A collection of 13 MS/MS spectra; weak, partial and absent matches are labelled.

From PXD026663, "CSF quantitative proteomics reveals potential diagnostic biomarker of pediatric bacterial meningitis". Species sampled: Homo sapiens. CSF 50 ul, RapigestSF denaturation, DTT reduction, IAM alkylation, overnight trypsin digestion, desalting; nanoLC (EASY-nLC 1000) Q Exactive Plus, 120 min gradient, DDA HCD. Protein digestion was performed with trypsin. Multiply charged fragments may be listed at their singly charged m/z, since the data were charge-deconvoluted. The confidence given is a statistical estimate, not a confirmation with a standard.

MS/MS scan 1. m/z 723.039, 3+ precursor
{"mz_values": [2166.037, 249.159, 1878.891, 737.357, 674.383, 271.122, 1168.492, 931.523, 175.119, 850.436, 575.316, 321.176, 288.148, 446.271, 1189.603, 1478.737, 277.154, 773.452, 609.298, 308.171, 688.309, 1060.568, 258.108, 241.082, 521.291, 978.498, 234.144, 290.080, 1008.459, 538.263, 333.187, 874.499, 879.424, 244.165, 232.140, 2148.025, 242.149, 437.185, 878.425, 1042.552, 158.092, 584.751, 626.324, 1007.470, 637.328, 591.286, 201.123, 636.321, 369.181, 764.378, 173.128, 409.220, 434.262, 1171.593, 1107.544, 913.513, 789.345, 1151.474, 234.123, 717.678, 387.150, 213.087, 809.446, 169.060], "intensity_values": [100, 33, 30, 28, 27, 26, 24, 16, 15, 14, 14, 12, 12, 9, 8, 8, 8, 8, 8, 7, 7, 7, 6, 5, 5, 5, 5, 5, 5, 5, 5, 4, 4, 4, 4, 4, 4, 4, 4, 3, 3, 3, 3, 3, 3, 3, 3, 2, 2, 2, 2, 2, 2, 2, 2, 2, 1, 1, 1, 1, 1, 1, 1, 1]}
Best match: (cam)-LHTEAQIQEEGTVVELTGR
Reliability: 55%
Not ruled out: LH(cam)TEAQIQEEGTVVELTGR (prob. 15%)
Fragment ions (best match):
y(1)-NH3: 158.09
y(1): 175.12
y(2): 232.14
b(2): 308.17
y(3): 333.19
b(6)(2+): 369.18
internal QEE: 387.15
b(3): 409.22
y(4): 446.27
b(4): 538.26
y(5): 575.32
b(5)-H2O: 591.29
b(5): 609.30
y(6): 674.38
b(6): 737.36
y(7): 773.45
b(7): 850.44
y(8): 874.50
y(9)-H2O: 913.51
y(9): 931.52
b(8): 978.50
y(10)-H2O: 1042.55
y(10): 1060.57
b(9): 1107.54
y(11)-H2O: 1171.59
y(11): 1189.60

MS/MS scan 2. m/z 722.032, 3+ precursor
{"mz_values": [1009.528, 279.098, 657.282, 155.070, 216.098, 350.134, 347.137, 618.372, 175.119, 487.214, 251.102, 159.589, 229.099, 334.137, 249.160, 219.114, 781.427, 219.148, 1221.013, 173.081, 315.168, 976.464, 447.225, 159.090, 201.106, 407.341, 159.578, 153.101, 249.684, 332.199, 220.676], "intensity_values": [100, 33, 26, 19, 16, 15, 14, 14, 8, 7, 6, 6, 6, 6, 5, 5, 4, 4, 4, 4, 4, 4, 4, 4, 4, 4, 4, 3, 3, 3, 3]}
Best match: YDAFLVTNMVPMYPAFKR selected as M+1
Reliability: 90%
Not ruled out: none
Residues whose order the peaks leave open: Y1-D2, F4-V10, P11-M12, P14-K17
Fragment ions:
y(1): 175.12
internal PM-CO: 201.11
internal TN: 216.10
internal AF: 219.11
internal PM: 229.10
a(2): 251.10
b(2): 279.10
internal VTN: 315.17
internal AFL: 332.20
internal TNM: 347.14
b(3): 350.13
internal DAFL: 447.23
y(5): 618.37
y(6): 781.43
y(8): 1009.53

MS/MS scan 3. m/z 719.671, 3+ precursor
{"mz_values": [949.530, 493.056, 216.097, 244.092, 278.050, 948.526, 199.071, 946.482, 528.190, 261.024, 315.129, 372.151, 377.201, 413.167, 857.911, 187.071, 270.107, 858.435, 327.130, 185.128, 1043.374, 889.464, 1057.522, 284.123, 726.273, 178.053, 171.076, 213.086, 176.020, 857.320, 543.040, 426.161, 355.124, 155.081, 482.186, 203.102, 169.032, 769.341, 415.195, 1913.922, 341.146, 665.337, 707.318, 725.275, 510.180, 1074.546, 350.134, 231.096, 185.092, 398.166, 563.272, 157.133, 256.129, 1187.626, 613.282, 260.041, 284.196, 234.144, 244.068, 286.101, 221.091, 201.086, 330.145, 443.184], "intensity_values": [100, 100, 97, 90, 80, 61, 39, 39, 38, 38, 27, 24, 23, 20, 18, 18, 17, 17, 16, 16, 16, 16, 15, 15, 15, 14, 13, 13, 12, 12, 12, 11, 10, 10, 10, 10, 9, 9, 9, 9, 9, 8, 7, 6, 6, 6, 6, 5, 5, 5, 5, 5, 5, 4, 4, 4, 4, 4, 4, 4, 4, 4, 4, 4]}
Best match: (cam)-GEAGAPGEEDIQGPTKADTEK
Reliability: 50%
Not ruled out: GE(cam)AGAPGEEDIQGPTKADTEK (prob. 25%)
Fragment ions (best match):
a(2): 216.10
b(2): 244.09
internal GPT: 256.13
internal PGE: 284.12
b(3): 315.13
b(4): 372.15
y(3): 377.20
internal PGEE: 413.17
a(5): 415.20
b(5): 443.18
internal PGEED: 528.19
y(5): 563.27
y(16)(2+): 857.91
y(8): 889.46
y(9): 946.48
y(10)-NH3: 1057.52
y(10): 1074.55
y(11): 1187.63
y(19): 1913.92

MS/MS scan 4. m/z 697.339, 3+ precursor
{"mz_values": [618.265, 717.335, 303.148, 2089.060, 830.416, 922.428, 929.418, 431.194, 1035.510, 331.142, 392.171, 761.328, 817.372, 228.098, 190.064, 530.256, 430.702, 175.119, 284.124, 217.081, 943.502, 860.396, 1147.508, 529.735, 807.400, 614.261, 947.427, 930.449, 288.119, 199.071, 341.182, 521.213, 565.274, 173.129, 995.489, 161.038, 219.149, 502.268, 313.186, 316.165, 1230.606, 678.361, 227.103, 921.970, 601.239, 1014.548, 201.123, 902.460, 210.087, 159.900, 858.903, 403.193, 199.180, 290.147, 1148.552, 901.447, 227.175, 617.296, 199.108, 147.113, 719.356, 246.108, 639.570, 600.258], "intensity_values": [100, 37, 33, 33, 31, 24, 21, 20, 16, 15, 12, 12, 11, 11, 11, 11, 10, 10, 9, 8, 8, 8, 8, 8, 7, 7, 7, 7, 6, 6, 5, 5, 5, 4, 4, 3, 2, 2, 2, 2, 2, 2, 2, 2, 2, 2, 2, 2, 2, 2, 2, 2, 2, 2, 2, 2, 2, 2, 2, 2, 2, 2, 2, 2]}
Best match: (cam)-C(cam)LPGEFVSEALLVPEGC(cam)R
Reliability: 65%
Not ruled out: none
Fragment ions:
y(1): 175.12
a(1): 190.06
internal SE-H2O: 199.07
internal PE-CO: 199.11
internal LL-CO: 199.18
internal SE: 217.08
internal PE: 227.10
internal LL: 227.18
internal PGE: 284.12
internal SEA: 288.12
a(2): 303.15
b(2): 331.14
y(3): 392.17
internal PGEF: 431.19
y(4): 521.21
y(5)-H2O: 600.26
y(5)-NH3: 601.24
b(5): 614.26
internal PGEFVS: 617.30
y(5): 618.27
y(6): 717.34
b(6): 761.33
y(7): 830.42
b(7): 860.40
b(8)-H2O: 929.42
y(8): 943.50
b(8): 947.43
y(9): 1014.55
b(10): 1147.51
y(11): 1230.61

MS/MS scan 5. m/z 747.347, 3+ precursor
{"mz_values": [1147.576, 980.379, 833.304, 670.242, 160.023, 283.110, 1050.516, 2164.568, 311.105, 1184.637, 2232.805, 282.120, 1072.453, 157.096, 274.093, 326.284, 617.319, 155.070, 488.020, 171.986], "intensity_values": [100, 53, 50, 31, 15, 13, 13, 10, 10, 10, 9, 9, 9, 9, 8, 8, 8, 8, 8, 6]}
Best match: H(cam)SASDDYFIPSQAFLEAER
Reliability: 20%
Not ruled out: (cam)-HSASDDYFIPSQAFLEAER (prob. 15%)
Fragment ions (best match):
b(2): 282.12
y(5): 617.32
b(6): 670.24
b(7): 833.30
b(8): 980.38
y(9): 1050.52
y(10): 1147.58

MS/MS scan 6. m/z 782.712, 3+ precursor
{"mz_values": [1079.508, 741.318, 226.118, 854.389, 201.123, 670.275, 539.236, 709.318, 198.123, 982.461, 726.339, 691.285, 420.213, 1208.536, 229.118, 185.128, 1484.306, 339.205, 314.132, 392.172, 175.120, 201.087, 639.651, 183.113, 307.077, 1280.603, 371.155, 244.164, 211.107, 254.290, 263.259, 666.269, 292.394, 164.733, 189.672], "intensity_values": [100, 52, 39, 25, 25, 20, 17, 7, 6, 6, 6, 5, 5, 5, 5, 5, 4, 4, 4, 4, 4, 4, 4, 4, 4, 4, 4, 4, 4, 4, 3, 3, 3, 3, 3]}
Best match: EVPTDGNAGLLAEPQIAMFC(cam)GR
Reliability: 90%
Not ruled out: none
Residues whose order the peaks leave open: E1-V2, P3-A12, C20-G21
Fragment ions:
y(1): 175.12
internal LA: 185.13
internal PQ-CO: 198.12
internal AE: 201.09
a(2): 201.12
b(2)-H2O: 211.11
internal PQ: 226.12
b(2): 229.12
internal PTD: 314.13
y(6)(2+): 371.16
y(3): 392.17
y(4): 539.24
y(5): 670.28
y(6): 741.32
y(7): 854.39
y(8): 982.46
y(9): 1079.51
y(10): 1208.54

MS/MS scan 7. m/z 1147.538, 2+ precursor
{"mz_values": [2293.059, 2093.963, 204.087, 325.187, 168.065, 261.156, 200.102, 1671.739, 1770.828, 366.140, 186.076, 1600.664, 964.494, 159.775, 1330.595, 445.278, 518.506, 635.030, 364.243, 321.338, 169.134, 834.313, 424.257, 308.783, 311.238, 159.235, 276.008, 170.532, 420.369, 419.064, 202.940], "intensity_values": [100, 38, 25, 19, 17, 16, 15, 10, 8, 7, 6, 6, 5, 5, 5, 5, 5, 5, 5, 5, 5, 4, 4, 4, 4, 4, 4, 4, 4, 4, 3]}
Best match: AQPVQVAEGSEPDGFWEALGGK, carrying a sodium ion in place of a proton (+21.982 Da) at an undetermined site
Reliability: 40%
Not ruled out: none
Fragment ions:
b(2): 200.10
y(3): 261.16
internal QPV: 325.19
internal PVQV: 424.26
y(5): 445.28
y(9): 964.49
b(13): 1330.60
y(15): 1600.66
y(16): 1671.74
y(17): 1770.83

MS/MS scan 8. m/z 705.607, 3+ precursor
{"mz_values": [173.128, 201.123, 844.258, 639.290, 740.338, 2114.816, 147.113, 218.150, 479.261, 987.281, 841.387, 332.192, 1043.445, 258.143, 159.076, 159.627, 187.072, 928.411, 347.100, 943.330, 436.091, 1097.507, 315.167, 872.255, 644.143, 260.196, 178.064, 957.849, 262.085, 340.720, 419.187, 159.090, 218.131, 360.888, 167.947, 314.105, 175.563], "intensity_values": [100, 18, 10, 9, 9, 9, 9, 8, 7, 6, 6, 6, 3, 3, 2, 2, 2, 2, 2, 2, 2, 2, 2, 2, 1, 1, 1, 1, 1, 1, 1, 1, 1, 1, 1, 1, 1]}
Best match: SLGEC(cam)C(cam)DVEDSTTC(cam)FNAK plus a sodium ion in place of a proton (+21.982 Da), site not determined
Reliability: 90%
Not ruled out: none
Fragment ions:
y(1): 147.11
a(2): 173.13
b(2): 201.12
y(2): 218.15
b(3): 258.14
internal TC(cam): 262.09
y(3)-NH3: 315.17
y(3): 332.19
y(4): 479.26
y(5): 639.29
y(6): 740.34
y(7): 841.39
b(7): 844.26
y(8): 928.41
b(8): 943.33
y(16)(2+): 957.85
y(9): 1043.45
parent: 2114.82

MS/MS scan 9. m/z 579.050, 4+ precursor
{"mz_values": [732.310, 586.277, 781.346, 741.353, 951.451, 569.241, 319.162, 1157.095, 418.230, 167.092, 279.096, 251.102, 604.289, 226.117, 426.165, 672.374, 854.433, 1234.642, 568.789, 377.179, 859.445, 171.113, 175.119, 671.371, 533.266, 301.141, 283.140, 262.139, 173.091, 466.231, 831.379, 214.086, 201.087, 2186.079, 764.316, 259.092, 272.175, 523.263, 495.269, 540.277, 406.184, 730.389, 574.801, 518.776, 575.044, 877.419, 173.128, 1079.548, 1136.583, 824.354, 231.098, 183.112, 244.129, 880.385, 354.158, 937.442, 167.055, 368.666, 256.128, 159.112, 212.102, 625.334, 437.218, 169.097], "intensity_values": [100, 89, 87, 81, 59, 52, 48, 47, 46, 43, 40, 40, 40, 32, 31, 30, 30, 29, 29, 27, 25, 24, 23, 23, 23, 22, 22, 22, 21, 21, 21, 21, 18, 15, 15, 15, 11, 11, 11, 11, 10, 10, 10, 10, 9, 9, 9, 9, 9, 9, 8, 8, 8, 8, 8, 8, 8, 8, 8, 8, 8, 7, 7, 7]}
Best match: KAEEEH(cam)LGILGPQLHADVGDK
Reliability: 25%
Not ruled out: K(cam)AEEEHLGILGPQLHADVGDK (prob. 15%); (cam)-KAEEEHLGILGPQLHADVGDK (prob. 15%); KAEEE(cam)HLGILGPQLHADVGDK (prob. 5%)
Fragment ions (best match):
internal LG: 171.11
internal AE-CO: 173.09
b(2)-NH3: 183.11
internal AE: 201.09
internal PQ: 226.12
internal EE-CO: 231.10
y(2)-H2O: 244.13
internal EE: 259.09
y(2): 262.14
internal GPQ: 283.14
y(3): 319.16
y(4): 418.23
internal EH(cam)L: 437.22
y(10)(2+): 540.28
y(11)(2+): 568.79
parent-NH3(4+): 574.80
y(6)-H2O: 586.28
y(6): 604.29
y(12)(2+): 625.33
b(13)(2+): 730.39
y(7): 741.35
b(6)-NH3: 764.32
b(6): 781.35
y(8): 854.43
b(8): 951.45
y(10): 1079.55
y(11): 1136.58
parent(2+): 1157.10
b(11): 1234.64

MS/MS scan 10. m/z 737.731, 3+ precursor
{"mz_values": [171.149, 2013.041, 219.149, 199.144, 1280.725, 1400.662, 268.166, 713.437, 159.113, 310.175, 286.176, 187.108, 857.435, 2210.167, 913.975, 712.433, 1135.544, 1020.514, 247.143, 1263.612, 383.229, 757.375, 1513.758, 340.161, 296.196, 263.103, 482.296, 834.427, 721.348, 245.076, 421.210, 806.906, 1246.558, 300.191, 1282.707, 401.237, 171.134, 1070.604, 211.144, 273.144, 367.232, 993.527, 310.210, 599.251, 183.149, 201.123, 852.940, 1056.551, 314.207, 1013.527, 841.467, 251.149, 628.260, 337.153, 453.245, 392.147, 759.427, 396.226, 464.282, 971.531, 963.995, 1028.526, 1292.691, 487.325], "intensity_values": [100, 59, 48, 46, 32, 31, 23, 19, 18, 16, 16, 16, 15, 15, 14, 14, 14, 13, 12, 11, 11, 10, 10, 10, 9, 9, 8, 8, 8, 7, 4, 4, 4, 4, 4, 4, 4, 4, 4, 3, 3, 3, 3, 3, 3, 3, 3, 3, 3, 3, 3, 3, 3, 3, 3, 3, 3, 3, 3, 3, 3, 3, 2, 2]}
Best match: VVSVLTVLHQDWLN(-nh3)GKEYK
Reliability: 70%
Not ruled out: none
Fragment ions:
internal VS-CO: 159.11
a(2): 171.15
internal VS: 187.11
b(2): 199.14
internal TV: 201.12
internal LH: 251.15
b(3)-H2O: 268.17
b(3): 286.18
internal VLT-H2O: 296.20
internal SVL: 300.19
y(2): 310.18
internal VLT: 314.21
b(4)-H2O: 367.23
internal LN(-nh3)GK: 396.23
internal SVLT: 401.24
y(3)-H2O: 421.21
y(6): 721.35
y(12)(2+): 757.38
y(13)(2+): 806.91
y(7): 834.43
y(14)(2+): 857.44
y(15)(2+): 913.98
y(8): 1020.51
y(18)(2+): 1056.55
y(9): 1135.54
y(10)-NH3: 1246.56
y(10): 1263.61
y(11): 1400.66
y(12): 1513.76
y(17): 2013.04

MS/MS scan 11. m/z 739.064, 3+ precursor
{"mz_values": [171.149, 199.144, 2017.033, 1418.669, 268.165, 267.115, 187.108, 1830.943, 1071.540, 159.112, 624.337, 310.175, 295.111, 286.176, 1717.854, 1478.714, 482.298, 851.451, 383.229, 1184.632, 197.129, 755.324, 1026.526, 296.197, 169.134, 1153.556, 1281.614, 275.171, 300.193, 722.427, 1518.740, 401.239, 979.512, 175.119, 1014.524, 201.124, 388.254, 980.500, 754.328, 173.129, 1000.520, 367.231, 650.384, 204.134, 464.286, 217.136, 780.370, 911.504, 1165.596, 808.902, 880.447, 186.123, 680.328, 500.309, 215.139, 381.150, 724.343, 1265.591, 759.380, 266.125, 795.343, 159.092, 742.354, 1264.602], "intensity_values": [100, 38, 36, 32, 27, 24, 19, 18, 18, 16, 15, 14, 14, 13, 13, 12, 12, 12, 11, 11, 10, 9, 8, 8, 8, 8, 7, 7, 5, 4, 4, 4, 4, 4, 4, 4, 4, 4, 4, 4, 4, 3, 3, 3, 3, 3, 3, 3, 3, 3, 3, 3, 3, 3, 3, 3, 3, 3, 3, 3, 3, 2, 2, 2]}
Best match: VVSVLTVVHQDWLN(deam)GKEYK
Reliability: 98%
Not ruled out: none
Residues whose order the peaks leave open: D11-N14, G15-E17, Y18-K19
Fragment ions:
Imm-W: 159.09
internal VS-CO: 159.11
a(2): 171.15
internal TV-CO: 173.13
internal GK: 186.12
internal VS: 187.11
internal LT-H2O: 197.13
b(2): 199.14
internal TV: 201.12
internal LT: 215.14
internal HQ: 266.13
b(3)-H2O: 268.17
b(3): 286.18
internal SVL: 300.19
y(2): 310.18
b(4)-H2O: 367.23
internal HQD: 381.15
internal SVLT: 401.24
y(5): 624.34
y(12)(2+): 759.38
y(13)(2+): 808.90
y(17)-NH3(2+): 1000.52
b(18)-NH3(2+): 1026.53
y(9): 1153.56
y(10)-NH3: 1264.60
y(10): 1281.61
y(11): 1418.67
y(14): 1717.85
y(15): 1830.94
y(17): 2017.03

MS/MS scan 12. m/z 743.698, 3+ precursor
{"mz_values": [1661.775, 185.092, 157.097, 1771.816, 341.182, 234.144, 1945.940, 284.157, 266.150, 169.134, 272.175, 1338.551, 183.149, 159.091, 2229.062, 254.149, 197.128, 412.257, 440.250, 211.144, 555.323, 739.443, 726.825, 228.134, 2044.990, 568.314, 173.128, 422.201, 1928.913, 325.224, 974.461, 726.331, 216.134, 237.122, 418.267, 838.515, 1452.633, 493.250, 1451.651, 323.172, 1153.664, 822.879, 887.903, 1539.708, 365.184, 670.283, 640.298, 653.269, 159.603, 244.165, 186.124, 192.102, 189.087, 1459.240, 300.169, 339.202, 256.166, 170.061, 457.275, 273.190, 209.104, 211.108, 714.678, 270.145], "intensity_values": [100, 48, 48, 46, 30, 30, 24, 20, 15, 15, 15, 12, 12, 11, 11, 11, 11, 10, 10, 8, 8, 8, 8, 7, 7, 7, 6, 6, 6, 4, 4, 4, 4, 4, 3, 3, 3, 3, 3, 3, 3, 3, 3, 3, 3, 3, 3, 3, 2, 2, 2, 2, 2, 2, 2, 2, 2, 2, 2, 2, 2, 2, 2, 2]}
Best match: SPVGVQPILNEH(cam)TFC(cam)AGMSK
Reliability: 60%
Not ruled out: SPVGVQPILNE(cam)HTFC(cam)AGMSK (prob. 15%)
Fragment ions (best match):
a(2): 157.10
internal PV-CO: 169.13
internal PI-CO: 183.15
b(2): 185.09
internal PV: 197.13
internal PI: 211.14
y(2)-H2O: 216.13
internal VQ: 228.13
y(2): 234.14
internal PVG: 254.15
a(3): 256.17
b(3)-H2O: 266.15
b(3): 284.16
b(4)-H2O: 323.17
internal QPI: 339.20
b(4): 341.18
y(3): 365.18
a(5): 412.26
y(4): 422.20
b(5): 440.25
y(5): 493.25
b(6): 568.31
y(6): 653.27
y(12)(2+): 726.33
y(14)-NH3(2+): 822.88
y(11): 1338.55
y(12): 1451.65
y(14): 1661.78
y(15)-H2O: 1771.82
y(17)-NH3: 1928.91
y(17): 1945.94
y(18): 2044.99
parent: 2229.06

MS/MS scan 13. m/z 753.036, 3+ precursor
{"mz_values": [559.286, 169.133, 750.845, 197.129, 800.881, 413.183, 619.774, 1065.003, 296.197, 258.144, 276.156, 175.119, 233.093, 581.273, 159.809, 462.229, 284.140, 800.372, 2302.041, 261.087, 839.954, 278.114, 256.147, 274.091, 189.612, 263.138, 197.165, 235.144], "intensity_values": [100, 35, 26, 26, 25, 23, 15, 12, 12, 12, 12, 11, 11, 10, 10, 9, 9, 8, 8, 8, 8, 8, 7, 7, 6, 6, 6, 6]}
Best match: KLGQSLDC(cam)NAEVYVVPWEK plus a sodium ion in place of a proton (+21.982 Da), site not determined
Reliability: 40%
Not ruled out: none
Fragment ions:
internal VP-CO: 169.13
internal VP: 197.13
internal VY-CO: 235.14
y(2)-H2O: 258.14
internal VY: 263.14
y(2): 276.16
internal PW: 284.14
internal VVP: 296.20
internal PWE: 413.18
y(3): 462.23
y(4): 559.29
b(11)(2+): 619.77
b(13)(2+): 750.85
b(14)(2+): 800.37
y(18)(2+): 1065.00